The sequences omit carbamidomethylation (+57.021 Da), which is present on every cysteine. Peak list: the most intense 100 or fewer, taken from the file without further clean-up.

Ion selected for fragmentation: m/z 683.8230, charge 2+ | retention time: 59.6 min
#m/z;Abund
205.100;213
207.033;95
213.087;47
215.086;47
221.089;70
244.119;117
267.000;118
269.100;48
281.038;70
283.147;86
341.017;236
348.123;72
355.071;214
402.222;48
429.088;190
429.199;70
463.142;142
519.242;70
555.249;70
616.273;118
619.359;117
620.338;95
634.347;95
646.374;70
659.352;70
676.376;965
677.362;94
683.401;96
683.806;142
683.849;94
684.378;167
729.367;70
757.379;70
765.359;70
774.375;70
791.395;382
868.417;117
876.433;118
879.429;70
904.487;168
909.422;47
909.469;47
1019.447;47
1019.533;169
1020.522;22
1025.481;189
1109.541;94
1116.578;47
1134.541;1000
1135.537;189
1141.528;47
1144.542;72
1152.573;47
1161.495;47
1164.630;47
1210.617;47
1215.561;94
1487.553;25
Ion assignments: a2 205.100, b2-H2O 215.086, b3 348.123, b4 463.142, y5 619.359, y6-NH3 659.352, y6 676.376, y7-NH3 774.375, y7 791.395, y8 904.487, y9 1019.533, y10 1134.541, y10 isotope 1135.537
Proposed peptide: TMDDLDGPSFLR [99%]
Modifications: none | Chemical formula: C58H91N15O21S | Error: +5.8 ppm | Share of listed intensity explained: 48% | Bond coverage: 6 of 11 | Order taken from the database: T1-M2, P8-R12

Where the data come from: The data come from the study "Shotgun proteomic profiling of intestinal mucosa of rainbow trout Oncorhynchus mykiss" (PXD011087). Species sampled: Oncorhynchus mykiss. Recorded for this sample: material: posterior intestinal mucosa; treatment: Yersinia ruckeri biotype 2 (A7959-11) bath exposure; time: 3 days post exposure; extract: FASP tryptic digest. The proteins were cleaved with trypsin. Mass spectrometer: TripleTOF 5600.